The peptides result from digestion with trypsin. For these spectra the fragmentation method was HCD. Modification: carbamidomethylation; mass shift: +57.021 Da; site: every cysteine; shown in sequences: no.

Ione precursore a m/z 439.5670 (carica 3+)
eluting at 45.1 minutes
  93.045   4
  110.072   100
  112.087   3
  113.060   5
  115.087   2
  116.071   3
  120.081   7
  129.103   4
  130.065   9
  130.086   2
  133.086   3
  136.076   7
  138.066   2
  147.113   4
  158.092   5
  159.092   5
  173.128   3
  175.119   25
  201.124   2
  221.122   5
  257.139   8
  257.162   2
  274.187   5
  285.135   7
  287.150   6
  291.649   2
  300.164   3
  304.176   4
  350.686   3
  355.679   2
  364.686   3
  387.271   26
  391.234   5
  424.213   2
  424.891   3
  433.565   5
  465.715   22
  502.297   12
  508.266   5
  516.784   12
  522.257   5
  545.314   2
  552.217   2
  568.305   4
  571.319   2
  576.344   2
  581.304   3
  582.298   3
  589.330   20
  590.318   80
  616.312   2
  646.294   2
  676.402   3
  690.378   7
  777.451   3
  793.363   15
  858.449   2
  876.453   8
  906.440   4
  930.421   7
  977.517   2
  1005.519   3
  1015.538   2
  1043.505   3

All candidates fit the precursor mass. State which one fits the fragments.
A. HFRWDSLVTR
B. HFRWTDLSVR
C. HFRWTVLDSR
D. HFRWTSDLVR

Choose D, HFRWTSDLVR. For the b and y ions, the match counts are 7 for A, 12 for B, 9 for C and 16 for D.

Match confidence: 99%
Fragment annotation: 175.12 y1, 274.19 y2, 387.27 y3, 502.30 y4, 589.33 y5, 690.38 y6, 876.45 y7, 516.78 y8++, 590.32 y9++, 285.14 b2, 221.12 b3++, 364.69 b5++, 930.42 b7, 465.72 b7++, 1043.51 b8, 522.26 b8++, 158.09 y1-NH3, 257.16 y2-NH3, 571.32 y5-H2O, 858.45 y7-H2O, 1015.54 y8-NH3, 508.27 y8-NH3++, 424.21 b3-NH3, 355.68 b5-H2O++, 257.14 a2, 433.57 prec-H2O+++, 304.18 int FR, 110.07 imm(H), 112.09 imm(R-NH3), 120.08 imm(F), 159.09 imm(W)